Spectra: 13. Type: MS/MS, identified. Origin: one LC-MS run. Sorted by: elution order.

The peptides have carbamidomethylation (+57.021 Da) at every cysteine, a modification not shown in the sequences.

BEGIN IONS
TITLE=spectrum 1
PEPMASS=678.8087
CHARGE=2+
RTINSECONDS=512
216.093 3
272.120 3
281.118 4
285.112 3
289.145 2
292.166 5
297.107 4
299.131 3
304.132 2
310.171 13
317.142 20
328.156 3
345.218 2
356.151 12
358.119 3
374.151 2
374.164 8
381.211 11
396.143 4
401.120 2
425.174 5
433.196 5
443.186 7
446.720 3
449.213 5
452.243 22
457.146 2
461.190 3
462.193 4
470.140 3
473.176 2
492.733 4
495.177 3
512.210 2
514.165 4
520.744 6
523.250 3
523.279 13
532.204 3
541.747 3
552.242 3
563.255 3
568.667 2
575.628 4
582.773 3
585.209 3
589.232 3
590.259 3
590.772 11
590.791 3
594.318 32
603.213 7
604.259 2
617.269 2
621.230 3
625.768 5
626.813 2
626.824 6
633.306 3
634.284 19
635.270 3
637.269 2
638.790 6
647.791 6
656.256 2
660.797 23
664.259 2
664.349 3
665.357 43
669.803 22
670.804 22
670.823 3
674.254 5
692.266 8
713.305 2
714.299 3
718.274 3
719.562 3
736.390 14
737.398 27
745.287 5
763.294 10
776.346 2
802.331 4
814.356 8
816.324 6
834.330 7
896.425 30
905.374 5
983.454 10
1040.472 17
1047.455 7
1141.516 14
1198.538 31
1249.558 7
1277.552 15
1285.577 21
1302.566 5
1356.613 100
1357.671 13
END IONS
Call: ASGTGSCAAAAAAYK (0.99)
Neutral mass: 1355.603 Da; Order not shown by the fragments: Y14-K15
Ions assigned:
- b3, 216.093
- a4, 289.145
- b4-H2O, 299.131
- y2, 310.171
- b4, 317.142
- b5-H2O, 356.151
- b5, 374.164
- y3, 381.211
- b6-H2O, 443.186
- y4, 452.243
- b6, 461.190
- y11 2+, 520.744
- y5, 523.279
- y13-H2O 2+, 590.772
- y6, 594.318
- b7-H2O, 603.213
- b7, 621.230
- y14-H2O 2+, 634.284
- y7, 665.357
- precursor-H2O 2+, 669.803
- b8-H2O, 674.254
- b8, 692.266
- y8, 736.390
- b9-H2O, 745.287
- b9, 763.294
- b10-H2O, 816.324
- b10, 834.330
- y9, 896.425
- b11, 905.374
- y10, 983.454
- y11, 1040.472
- b13, 1047.455
- y12, 1141.516
- y13, 1198.538
- y14, 1285.577
- precursor, 1356.613

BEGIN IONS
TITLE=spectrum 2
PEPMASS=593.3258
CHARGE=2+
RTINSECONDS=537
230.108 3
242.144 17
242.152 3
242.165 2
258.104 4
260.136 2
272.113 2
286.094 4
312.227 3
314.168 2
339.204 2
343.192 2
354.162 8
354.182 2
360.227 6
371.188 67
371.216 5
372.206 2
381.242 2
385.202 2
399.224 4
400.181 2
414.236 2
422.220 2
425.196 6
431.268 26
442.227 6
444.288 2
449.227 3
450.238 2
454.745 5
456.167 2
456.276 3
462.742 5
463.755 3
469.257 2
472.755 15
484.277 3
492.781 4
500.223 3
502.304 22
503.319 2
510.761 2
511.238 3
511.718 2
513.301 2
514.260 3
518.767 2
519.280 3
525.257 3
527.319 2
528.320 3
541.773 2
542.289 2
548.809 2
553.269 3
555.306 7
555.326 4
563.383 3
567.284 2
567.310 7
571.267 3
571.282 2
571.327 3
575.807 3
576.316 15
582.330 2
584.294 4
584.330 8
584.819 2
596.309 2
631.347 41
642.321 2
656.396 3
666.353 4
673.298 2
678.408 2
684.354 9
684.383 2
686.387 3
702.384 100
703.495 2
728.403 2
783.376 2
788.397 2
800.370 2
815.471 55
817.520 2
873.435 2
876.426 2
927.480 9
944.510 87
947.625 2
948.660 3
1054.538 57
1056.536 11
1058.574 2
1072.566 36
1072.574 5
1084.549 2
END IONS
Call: LQELAEAAGKR (0.99)
Neutral mass: 1184.637 Da; Order not shown by the fragments: G9-R11
Ions assigned:
- b2, 242.152
- internal-QE, 258.104
- internal-ELA, 314.168
- a3, 343.192
- b3-NH3, 354.162
- y3, 360.227
- b3, 371.188
- y4-NH3, 414.236
- y4, 431.268
- internal-QELA, 442.227
- a4, 456.276
- y9-H2O 2+, 463.755
- y9 2+, 472.755
- b4, 484.277
- y5, 502.304
- a5, 527.319
- b5, 555.306
- precursor-H2O 2+, 584.330
- precursor-NH3 2+, 584.819
- y6, 631.347
- b6-H2O, 666.353
- b6, 684.354
- y7-H2O, 684.383
- y7, 702.384
- y8, 815.471
- y9-NH3, 927.480
- y9, 944.510
- y10-H2O, 1054.538
- y10, 1072.574

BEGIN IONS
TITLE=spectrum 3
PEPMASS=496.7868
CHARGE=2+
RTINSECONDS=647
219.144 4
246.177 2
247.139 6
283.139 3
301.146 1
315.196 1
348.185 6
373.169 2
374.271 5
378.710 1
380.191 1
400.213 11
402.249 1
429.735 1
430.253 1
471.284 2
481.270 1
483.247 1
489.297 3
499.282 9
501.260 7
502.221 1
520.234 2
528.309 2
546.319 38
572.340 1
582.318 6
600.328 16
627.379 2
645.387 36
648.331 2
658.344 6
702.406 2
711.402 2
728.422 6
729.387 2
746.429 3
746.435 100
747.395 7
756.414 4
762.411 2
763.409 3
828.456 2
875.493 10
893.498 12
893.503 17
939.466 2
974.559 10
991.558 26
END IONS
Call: VFTVGDKVK (0.99)
Neutral mass: 991.559 Da; Order not shown by the fragments: V8-K9
Ions assigned:
- a2, 219.144
- y2, 246.177
- b2, 247.139
- internal-GDK, 301.146
- b3, 348.185
- internal-TVGD, 373.169
- y3, 374.271
- internal-VGDK, 400.213
- y4-H2O, 471.284
- y4, 489.297
- y5-H2O, 528.309
- y5, 546.319
- y6-H2O, 627.379
- y6, 645.387
- y7-H2O, 728.422
- b7-H2O, 729.387
- y7, 746.435
- b7, 747.395
- b8-H2O, 828.456
- y8-H2O, 875.493
- y8, 893.503

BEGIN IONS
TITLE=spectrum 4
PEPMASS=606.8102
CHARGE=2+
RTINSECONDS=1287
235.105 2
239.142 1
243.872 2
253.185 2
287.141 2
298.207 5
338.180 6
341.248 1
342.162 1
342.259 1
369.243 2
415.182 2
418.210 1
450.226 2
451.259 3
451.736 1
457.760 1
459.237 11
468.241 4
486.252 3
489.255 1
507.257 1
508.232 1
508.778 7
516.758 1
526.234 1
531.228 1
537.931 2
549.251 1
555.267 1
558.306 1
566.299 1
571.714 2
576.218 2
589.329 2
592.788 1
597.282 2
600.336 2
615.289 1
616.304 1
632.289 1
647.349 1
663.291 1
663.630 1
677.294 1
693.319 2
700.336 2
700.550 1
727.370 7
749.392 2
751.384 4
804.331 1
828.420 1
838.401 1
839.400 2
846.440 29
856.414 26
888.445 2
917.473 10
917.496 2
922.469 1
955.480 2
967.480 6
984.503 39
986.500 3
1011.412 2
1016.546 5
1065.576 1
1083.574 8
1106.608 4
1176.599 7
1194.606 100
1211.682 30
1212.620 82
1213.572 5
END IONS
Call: EVKEEFLYR (0.99)
Neutral mass: 1211.606 Da; Order not shown by the fragments: Y8-R9
Ions assigned:
- y2, 338.180
- y3, 451.259
- b4-H2O, 468.241
- b4, 486.252
- b5-H2O, 597.282
- b5, 615.289
- y5, 727.370
- y6-H2O, 838.401
- y6, 856.414
- y7-NH3, 967.480
- y7, 984.503
- y8-H2O, 1065.576
- y8, 1083.574
- precursor, 1212.620

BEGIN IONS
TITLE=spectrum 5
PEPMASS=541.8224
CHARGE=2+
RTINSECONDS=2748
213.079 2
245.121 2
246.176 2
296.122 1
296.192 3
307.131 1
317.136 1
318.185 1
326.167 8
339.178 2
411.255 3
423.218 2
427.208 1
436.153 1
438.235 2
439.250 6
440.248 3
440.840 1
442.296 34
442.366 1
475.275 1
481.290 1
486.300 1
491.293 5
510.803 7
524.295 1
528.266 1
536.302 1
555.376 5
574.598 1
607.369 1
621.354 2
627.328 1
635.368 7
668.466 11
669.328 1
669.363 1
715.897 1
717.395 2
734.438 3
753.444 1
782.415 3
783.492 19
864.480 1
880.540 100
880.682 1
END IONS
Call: TTPDLIPVVK (0.99)
Neutral mass: 1081.630 Da; Order not shown by the fragments: P7-V8, V9-K10
Ions assigned:
- y2, 246.176
- internal-PVV, 296.192
- internal-PDL, 326.167
- internal-PDLI, 439.250
- y4, 442.296
- y9 2+, 491.293
- b5, 528.266
- internal-PDLIP, 536.302
- y5, 555.376
- internal-PDLIPV, 635.368
- y6, 668.466
- y7, 783.492
- y8, 880.540

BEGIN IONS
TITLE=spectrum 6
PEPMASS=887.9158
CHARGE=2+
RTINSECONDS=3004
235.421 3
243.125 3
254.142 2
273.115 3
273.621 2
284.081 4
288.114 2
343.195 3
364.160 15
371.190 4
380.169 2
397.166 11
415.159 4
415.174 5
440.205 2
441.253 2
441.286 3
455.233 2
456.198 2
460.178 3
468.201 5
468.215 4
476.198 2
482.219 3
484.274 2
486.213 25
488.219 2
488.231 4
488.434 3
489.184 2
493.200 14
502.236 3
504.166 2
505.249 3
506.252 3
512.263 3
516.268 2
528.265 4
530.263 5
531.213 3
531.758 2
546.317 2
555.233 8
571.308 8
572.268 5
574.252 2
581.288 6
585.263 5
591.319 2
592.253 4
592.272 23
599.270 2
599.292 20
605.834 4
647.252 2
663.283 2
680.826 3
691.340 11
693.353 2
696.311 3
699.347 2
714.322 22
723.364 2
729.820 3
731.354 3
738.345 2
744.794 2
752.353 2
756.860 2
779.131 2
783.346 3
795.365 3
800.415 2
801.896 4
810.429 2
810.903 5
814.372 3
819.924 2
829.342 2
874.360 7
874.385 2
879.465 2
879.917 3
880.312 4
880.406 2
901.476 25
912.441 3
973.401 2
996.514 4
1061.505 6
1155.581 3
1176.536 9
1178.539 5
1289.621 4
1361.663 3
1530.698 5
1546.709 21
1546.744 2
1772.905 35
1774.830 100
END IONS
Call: EVADAIDCPLVVEGCK (0.99)
Neutral mass: 1773.817 Da; Order not shown by the fragments: E1-V2, P9-L10, G14-K16
Ions assigned:
- y3, 364.160
- internal-ADAI, 371.190
- b4-H2O, 397.166
- b4, 415.174
- b5-H2O, 468.215
- b5, 486.213
- y4, 493.200
- y5-H2O, 574.252
- b6-H2O, 581.288
- y5, 592.272
- b6, 599.292
- y12 2+, 680.826
- y6, 691.340
- b7-H2O, 696.311
- b7, 714.322
- y13-NH3 2+, 729.820
- y13 2+, 738.345
- y15-H2O 2+, 814.372
- b8, 874.360
- y8, 901.476
- y9, 1061.505
- y10, 1176.536
- y11, 1289.621
- y14, 1546.709
- precursor, 1774.830

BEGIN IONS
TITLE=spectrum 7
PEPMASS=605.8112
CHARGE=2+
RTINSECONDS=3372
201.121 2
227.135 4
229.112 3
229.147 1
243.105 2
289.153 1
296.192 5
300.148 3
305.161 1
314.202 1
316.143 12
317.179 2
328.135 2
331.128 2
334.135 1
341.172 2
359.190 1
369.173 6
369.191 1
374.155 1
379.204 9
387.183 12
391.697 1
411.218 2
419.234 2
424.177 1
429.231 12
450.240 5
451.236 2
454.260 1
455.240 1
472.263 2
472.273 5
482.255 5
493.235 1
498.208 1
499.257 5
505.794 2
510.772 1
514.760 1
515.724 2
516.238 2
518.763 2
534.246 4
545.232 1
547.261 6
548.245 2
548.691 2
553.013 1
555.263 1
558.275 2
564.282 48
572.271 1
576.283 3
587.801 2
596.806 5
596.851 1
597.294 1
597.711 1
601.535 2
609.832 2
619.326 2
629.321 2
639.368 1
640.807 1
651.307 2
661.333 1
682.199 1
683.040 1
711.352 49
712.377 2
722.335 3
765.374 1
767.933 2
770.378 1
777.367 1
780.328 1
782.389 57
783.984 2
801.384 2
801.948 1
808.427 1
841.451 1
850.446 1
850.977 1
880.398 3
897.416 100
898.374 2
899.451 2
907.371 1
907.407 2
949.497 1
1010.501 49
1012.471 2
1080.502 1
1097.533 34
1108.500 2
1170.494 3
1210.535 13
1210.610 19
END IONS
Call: ISIDAFNAGFR (0.99)
Neutral mass: 1209.608 Da; Order not shown by the fragments: G9-R11
Ions assigned:
- b2, 201.121
- internal-NAG, 243.105
- b3-H2O, 296.192
- y2-NH3, 305.161
- b3, 314.202
- internal-DAF, 334.135
- y3, 379.204
- internal-SIDA, 387.183
- y7 2+, 391.697
- b4-H2O, 411.218
- b4, 429.231
- y4, 450.240
- b5-H2O, 482.255
- y5-NH3, 547.261
- y5, 564.282
- precursor-H2O 2+, 596.806
- precursor-NH3 2+, 597.294
- b6-H2O, 629.321
- y6, 711.352
- y7-NH3, 765.374
- y7, 782.389
- y8-NH3, 880.398
- y8, 897.416
- y9, 1010.501
- y10-NH3, 1080.502
- y10, 1097.533
- precursor, 1210.610

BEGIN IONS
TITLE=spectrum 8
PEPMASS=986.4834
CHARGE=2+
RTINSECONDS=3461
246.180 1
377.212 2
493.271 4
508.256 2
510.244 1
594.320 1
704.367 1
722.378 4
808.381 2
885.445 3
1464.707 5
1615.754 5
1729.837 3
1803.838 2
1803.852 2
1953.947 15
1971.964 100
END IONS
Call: EILHTQYPYYGVMMVK (0.90)
Neutral mass: 1970.952 Da; Order not shown by the fragments: E1-I2, L3-H4, P8-V12, V15-K16
Ions assigned:
- y2, 246.180
- b4, 493.271
- y4, 508.256
- b5, 594.320
- b6-H2O, 704.367
- b6, 722.378
- b7, 885.445
- b12, 1464.707
- y14, 1729.837
- precursor, 1971.964

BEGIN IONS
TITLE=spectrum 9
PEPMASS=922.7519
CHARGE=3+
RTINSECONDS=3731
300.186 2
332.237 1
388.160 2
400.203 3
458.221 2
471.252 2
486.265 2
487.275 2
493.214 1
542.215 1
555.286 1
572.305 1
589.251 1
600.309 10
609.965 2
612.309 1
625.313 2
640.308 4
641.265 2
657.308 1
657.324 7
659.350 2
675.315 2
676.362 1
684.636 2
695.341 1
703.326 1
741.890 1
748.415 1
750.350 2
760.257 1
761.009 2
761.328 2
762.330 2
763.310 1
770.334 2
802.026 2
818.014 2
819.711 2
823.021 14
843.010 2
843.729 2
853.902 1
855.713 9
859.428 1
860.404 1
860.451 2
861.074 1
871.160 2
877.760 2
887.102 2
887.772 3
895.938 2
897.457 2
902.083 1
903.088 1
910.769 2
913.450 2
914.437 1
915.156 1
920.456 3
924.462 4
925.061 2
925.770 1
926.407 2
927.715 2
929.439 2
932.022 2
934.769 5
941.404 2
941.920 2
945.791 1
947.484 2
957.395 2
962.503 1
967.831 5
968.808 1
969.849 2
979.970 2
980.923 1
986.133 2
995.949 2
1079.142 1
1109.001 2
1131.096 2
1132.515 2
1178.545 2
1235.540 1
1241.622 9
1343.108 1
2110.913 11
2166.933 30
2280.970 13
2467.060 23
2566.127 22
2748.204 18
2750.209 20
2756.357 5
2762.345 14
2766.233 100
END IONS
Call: TVVWNGPMGCFEM[Oxidation]PNFAHGTEAVAK (0.85); something unlisted (0.15)
Neutral mass: 2765.234 Da; Order not shown by the fragments: T1-V2, P7-M8, G9-M13, P14-K25
Ions assigned:
- b3, 300.186
- b4, 486.265
- b5, 600.309
- y12-H2O 2+, 612.309
- b6-NH3, 640.308
- b6, 657.324
- y14-H2O 2+, 750.350
- y22 3+, 823.021
- y17 2+, 941.404
- y12, 1241.622
- y20, 2166.933
- y21, 2280.970
- y22, 2467.060
- y23, 2566.127
- precursor, 2766.233

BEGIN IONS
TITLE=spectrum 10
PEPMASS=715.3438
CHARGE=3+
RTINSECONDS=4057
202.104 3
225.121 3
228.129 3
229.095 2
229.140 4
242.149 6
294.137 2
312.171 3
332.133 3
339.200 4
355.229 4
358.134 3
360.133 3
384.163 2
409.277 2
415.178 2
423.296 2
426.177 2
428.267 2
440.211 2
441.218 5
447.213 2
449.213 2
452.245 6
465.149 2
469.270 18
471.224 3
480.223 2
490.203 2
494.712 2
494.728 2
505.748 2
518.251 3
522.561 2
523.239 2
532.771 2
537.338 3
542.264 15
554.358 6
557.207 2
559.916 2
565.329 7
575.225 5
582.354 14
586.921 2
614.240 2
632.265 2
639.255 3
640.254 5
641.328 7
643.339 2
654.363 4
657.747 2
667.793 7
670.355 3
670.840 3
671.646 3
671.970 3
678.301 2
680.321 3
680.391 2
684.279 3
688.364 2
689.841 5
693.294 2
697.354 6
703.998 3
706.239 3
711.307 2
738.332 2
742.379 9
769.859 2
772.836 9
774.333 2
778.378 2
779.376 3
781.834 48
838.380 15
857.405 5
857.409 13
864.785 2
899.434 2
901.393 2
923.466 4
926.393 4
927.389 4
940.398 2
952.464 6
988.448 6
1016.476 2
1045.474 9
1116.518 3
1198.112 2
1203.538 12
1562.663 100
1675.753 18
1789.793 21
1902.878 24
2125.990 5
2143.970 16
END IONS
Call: IKLNIPMMSAGMDTVTEHR (0.90)
Neutral mass: 2143.010 Da; Order not shown by the fragments: I1-K2, P6-M7, E17-R19
Ions assigned:
- y3, 441.218
- y8 2+, 494.728
- y9 2+, 523.239
- y4, 542.264
- y5, 641.328
- y12 2+, 667.793
- y6, 742.379
- y14-H2O 2+, 772.836
- y14 2+, 781.834
- y15 2+, 838.380
- y7, 857.409
- y8, 988.448
- y9, 1045.474
- y10, 1116.518
- y11, 1203.538
- y14, 1562.663
- y15, 1675.753
- y16, 1789.793
- y17, 1902.878

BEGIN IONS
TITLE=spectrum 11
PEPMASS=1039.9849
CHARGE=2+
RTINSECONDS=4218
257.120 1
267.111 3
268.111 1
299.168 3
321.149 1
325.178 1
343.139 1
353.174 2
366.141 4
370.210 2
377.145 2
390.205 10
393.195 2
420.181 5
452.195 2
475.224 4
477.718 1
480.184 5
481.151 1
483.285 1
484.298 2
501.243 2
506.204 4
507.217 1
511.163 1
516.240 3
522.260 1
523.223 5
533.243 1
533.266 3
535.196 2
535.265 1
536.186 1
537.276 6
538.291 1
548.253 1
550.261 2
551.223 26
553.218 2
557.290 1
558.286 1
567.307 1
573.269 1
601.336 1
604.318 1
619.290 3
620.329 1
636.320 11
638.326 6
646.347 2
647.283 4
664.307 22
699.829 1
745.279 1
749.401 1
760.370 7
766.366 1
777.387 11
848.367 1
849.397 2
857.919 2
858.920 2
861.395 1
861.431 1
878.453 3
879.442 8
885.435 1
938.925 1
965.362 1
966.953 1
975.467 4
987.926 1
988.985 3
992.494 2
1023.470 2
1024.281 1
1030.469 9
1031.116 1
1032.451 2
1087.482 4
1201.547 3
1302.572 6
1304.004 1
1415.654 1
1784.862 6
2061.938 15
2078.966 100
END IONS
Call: MYANAILTNGNDYTFWGK (0.99)
Neutral mass: 2077.955 Da; Order not shown by the fragments: M1-Y2, N11-Y13, F15-K18
Ions assigned:
- a2, 267.111
- internal-NAI, 299.168
- b3, 366.141
- a4, 452.195
- b4, 480.184
- y4, 537.276
- b5, 551.223
- y5-H2O, 620.329
- y5, 638.326
- b6-NH3, 647.283
- b6, 664.307
- y12-NH3 2+, 699.829
- a7, 749.401
- b7-NH3, 760.370
- b7, 777.387
- b8-NH3, 861.431
- b8, 878.453
- b9-NH3, 975.467
- b9, 992.494
- y8, 1030.469
- y9, 1087.482
- y10, 1201.547
- y11, 1302.572
- y12, 1415.654
- y16, 1784.862
- precursor, 2078.966

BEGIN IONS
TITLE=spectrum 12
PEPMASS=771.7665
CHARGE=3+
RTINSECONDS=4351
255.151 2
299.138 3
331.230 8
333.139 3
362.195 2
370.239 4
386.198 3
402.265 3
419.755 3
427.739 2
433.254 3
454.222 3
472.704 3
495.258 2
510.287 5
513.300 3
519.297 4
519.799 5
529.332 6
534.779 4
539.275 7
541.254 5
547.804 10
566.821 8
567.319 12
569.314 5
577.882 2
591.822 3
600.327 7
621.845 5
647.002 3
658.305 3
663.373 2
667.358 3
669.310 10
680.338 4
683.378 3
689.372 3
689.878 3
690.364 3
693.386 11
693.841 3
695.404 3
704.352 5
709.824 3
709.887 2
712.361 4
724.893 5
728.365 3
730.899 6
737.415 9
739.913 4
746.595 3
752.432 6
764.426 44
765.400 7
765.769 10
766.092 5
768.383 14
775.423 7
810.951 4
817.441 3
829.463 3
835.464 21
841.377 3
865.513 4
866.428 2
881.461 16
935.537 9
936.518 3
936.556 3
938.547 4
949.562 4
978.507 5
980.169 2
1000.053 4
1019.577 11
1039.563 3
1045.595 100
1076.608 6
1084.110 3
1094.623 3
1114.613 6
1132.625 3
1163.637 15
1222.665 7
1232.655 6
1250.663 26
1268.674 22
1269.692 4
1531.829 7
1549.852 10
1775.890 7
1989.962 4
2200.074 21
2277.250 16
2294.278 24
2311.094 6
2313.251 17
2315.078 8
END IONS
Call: AKPDAVLGLATGSSPLAAYQALAK (0.99)
Neutral mass: 2312.278 Da; Order not shown by the fragments: A1-L7, Y19-Q20, L22-A23
Ions assigned:
- y3, 331.230
- internal-TGSS, 333.139
- y4, 402.265
- b9 2+, 433.254
- y5-NH3, 513.300
- b11 2+, 519.297
- b11 2+ isotope, 519.799
- b12 2+, 547.804
- y11 2+, 566.821
- b15 2+, 683.378
- y14 2+, 689.372
- y14 2+ isotope, 689.878
- y6, 693.386
- b7, 695.404
- y15 2+, 724.893
- b16-H2O 2+, 730.899
- b16 2+, 739.913
- b8, 752.432
- y7, 764.426
- precursor-H2O 3+, 765.769
- precursor-NH3 3+, 766.092
- b17 2+, 775.423
- b18 2+, 810.951
- y8, 835.464
- b9, 865.513
- b10, 936.556
- y21-H2O 2+, 1000.053
- b11-H2O, 1019.577
- b22-H2O 2+, 1039.563
- y10, 1045.595
- b12-H2O, 1076.608
- b23 2+, 1084.110
- b12, 1094.623
- y11-H2O, 1114.613
- y11, 1132.625
- b13-H2O, 1163.637
- b14-H2O, 1250.663
- b14, 1268.674
- b17-H2O, 1531.829
- b17, 1549.852

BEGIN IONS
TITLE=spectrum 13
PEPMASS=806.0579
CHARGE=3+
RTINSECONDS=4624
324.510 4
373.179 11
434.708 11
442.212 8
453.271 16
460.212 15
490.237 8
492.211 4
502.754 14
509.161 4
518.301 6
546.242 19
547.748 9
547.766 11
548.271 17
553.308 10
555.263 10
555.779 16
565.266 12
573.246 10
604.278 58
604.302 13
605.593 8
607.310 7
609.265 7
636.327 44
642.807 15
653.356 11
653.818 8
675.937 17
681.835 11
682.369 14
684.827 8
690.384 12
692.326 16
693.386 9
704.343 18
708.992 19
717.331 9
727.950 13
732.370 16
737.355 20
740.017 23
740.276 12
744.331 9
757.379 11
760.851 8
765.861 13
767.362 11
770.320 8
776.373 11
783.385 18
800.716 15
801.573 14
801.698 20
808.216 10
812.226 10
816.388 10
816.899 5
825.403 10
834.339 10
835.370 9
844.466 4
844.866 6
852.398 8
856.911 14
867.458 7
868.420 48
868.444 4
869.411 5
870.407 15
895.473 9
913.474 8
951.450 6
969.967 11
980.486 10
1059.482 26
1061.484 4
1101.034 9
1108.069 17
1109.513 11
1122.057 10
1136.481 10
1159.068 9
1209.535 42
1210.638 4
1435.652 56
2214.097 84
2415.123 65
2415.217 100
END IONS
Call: VVTCMIFKDDPEITMFDLNK (0.99)
Neutral mass: 2415.152 Da; Order not shown by the fragments: T3-M5, K8-D9, F16-K20
Ions assigned:
- y7 2+, 434.708
- b4-H2O, 442.212
- b9 2+, 547.766
- y9 2+, 555.779
- b5-H2O, 573.246
- y10 2+, 604.302
- y5, 636.327
- b11 2+, 653.818
- b6, 704.343
- b13-H2O 2+, 765.861
- y6, 767.362
- y13 2+, 783.385
- b14-H2O 2+, 816.388
- b14-NH3 2+, 816.899
- b14 2+, 825.403
- y14 2+, 856.911
- y7, 868.420
- y15 2+, 913.474
- y16-H2O 2+, 969.967
- y18 2+, 1109.513
- y19 2+, 1159.068
- b12, 1435.652

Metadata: The peptides result from digestion with trypsin.